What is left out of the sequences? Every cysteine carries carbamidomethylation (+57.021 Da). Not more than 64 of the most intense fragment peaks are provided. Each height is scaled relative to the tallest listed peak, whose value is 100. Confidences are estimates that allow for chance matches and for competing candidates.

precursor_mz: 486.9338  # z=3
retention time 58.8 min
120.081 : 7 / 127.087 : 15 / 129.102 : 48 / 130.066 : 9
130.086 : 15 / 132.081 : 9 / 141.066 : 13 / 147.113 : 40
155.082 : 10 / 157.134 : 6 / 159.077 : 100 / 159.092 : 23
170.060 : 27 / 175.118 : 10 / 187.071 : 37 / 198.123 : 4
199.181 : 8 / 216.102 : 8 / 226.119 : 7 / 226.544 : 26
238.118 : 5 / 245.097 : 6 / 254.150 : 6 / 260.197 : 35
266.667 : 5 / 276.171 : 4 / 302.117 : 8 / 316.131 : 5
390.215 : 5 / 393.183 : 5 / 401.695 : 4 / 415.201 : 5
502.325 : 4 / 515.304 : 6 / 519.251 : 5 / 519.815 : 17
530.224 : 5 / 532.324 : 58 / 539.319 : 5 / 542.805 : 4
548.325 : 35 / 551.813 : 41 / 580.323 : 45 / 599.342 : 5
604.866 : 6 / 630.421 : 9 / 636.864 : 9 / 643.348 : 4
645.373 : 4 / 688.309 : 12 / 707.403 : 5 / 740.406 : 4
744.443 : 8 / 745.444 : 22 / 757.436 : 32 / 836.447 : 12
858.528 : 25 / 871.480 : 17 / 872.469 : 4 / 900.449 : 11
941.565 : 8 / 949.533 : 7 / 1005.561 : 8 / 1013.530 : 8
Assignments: 127.087: int GP-CO, 129.102: y1-H2O, 130.086: y1-NH3, 147.113: y1, 155.082: int GP, 159.077: a2, 187.071: b2, 245.097: int PM[+15.9949], 260.197: y2, 302.117: int GPM[+15.9949], 415.201: int IGPM[+15.9949], 502.325: y4, 519.815: y9-CH4SO(2+), 542.805: y9-H2O(2+), 548.325: y10-CH4SO(2+), 551.813: y9(2+), 580.323: y10(2+), 604.866: y11-CH4SO(2+), 630.421: y5, 636.864: y11(2+), 745.444: y6, 858.528: y7, 941.565: y8-CH4SO, 1005.561: y8
Call: DAIGPM[+15.9949]LDKLEIK
Estimated confidence: confident, 98%
Modified residues: oxidation on M6 | Elemental formula: C64H111N15O21S | Theoretical neutral mass: 1457.7800 Da | Backbone bonds with an ion: 10 of 12 | Source protein: Elongation factor 2 (FOMPIDRAFT_1023239, S8E972) | Protein positions: 294-306

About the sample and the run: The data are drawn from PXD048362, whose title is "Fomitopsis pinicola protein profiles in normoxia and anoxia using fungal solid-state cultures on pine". This one is from Fomitopsis pinicola. Enzyme: trypsin. Spectra from Orbitrap Exploris 480.